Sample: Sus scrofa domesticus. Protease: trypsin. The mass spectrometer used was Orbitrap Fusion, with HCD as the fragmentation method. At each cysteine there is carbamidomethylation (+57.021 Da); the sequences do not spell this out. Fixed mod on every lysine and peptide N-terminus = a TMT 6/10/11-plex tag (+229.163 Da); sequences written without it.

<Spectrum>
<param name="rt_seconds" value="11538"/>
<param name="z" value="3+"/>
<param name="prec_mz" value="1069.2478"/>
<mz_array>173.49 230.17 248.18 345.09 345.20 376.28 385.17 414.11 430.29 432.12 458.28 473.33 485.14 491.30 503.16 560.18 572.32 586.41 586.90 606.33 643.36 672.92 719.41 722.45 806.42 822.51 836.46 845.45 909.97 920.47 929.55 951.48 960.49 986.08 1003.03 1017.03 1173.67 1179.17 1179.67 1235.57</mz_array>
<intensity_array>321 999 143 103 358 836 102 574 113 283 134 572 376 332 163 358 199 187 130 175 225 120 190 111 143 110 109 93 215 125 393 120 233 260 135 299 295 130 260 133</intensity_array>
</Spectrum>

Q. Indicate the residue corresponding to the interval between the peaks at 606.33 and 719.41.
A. Gap 113.08: leucine or isoleucine (L/I), residue mass 113.08.

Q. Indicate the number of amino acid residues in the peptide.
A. Peptide length = 22 residues.

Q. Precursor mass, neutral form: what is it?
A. 3204.722 Da, the result of (m/z minus 1.00728) times 3.

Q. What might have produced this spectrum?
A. DINAYNGEEPKETLPFPIIDDK
Reliability: 99%

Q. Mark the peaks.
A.
* 230.17 = tag ion
* 345.20 = b1
* 376.28 = y1
* 430.29 = a2
* 458.28 = b2
* 491.30 = y2
* 572.32 = b3
* 606.33 = y3
* 643.36 = b4
* 719.41 = y4
* 806.42 = b5
* 845.45 = b11 2+
* 909.97 = b12 2+
* 920.47 = b6
* 929.55 = y6
* 951.48 = b13-H2O 2+
* 960.49 = b13 2+
* 986.08 = y13 2+
* 1017.03 = b14 2+
* 1173.67 = y8
* 1235.57 = b9